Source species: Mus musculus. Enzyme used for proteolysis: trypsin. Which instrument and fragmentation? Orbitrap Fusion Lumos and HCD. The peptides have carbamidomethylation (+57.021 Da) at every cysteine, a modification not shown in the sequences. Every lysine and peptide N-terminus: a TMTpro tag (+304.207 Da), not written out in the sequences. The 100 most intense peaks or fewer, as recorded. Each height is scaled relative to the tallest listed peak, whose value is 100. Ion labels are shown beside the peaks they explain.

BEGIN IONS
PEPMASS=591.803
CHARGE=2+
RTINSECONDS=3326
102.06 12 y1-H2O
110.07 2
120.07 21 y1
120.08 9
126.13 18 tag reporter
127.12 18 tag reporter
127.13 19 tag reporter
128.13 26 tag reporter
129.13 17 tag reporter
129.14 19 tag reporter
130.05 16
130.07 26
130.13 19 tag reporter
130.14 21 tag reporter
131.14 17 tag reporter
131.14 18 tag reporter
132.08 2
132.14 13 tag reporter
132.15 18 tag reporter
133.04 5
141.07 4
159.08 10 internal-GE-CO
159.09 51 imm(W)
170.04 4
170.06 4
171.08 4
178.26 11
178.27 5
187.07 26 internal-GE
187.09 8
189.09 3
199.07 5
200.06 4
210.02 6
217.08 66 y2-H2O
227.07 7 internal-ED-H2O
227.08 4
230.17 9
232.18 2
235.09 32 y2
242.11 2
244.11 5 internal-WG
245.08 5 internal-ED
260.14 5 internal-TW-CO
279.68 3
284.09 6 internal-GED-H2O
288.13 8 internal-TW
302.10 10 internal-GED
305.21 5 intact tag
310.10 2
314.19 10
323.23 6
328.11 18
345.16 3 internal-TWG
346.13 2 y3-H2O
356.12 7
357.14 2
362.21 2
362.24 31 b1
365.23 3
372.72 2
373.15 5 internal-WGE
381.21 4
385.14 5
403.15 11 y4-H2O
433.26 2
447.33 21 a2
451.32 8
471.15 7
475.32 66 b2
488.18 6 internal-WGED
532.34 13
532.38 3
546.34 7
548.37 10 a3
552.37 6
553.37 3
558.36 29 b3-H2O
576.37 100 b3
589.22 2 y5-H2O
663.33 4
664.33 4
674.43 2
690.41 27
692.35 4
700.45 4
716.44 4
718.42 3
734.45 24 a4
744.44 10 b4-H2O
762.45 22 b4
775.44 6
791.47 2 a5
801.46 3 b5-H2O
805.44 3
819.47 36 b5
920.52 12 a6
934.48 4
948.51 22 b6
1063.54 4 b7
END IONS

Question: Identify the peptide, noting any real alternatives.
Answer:
  GITWGEDT (prob. 99%)

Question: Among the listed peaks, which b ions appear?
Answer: b1, b2, b3, b4, b5, b6 and b7.

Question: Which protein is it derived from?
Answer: Cytochrome c, somatic (Cycs, P62897), residues 57 to 64.

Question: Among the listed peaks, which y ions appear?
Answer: y1 and y2.